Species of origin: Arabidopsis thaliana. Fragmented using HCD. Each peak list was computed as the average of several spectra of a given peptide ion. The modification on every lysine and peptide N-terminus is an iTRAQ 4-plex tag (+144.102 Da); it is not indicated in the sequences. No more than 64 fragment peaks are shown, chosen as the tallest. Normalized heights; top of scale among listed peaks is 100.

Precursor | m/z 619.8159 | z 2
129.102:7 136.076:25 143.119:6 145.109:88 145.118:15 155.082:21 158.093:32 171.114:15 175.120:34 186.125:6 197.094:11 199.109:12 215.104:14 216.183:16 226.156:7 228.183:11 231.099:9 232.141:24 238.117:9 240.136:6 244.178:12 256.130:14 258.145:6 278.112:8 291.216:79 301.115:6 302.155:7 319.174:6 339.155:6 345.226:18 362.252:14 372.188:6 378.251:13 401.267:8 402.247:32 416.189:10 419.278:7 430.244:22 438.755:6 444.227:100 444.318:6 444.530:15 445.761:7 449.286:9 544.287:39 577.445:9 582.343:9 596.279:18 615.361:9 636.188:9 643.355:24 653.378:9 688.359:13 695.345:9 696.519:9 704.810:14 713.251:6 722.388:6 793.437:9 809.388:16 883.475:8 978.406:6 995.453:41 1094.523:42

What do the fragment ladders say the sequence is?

The precursor at m/z 619.8159 with charge 2+ has a neutral mass of 1237.617 Da.

y fragments, read from the C-terminus, starting with one water and one proton (19.018):
y1 175.120: +156.102 = R
y2 232.141: +57.021 = G
y3 319.174: +87.033 = S
y5 596.279: +277.105 = a gap consistent with N + Y
y6 695.345: +99.066 = V
y7 809.388: +114.043 = N
y ion 995.453: +186.065 = a gap consistent with W, or A + D, or E + G
Spacing between the final y ion and MH+: 243.17 = V with the terminal +144.10

b ions in order from the N-terminus, measured from a proton (1.007):
b1 244.178: +243.171 = V with the terminal +144.10
b ion 430.244: +186.066 = a gap consistent with W, or A + D, or E + G
b ion 544.287: +114.043 = N
b ion 643.355: +99.068 = V

These singly charged ions give only part of the sequence: V<186.066>NV<277.105>SGR.

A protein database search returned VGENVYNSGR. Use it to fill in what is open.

186.066 = GE (calculated 186.064)
277.105 = YN (calculated 277.106)
The peptide's calculated mass is 1237.617 Da.

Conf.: 99%
Interpreted peaks: 136.076 [Imm-Y] | 145.109 [tag ion] | 158.093 [y1-17] | 175.120 [y1] | 216.183 [a1] | 232.141 [y2] | 244.178 [b1] | 301.115 [internal GEN] | 319.174 [y3] | 402.247 [a3] | 416.189 [y4-17] | 430.244 [b3] | 544.287 [b4] | 596.279 [y5] | 615.361 [a5] | 643.355 [b5] | 695.345 [y6] | 809.388 [y7] | 995.453 [y9]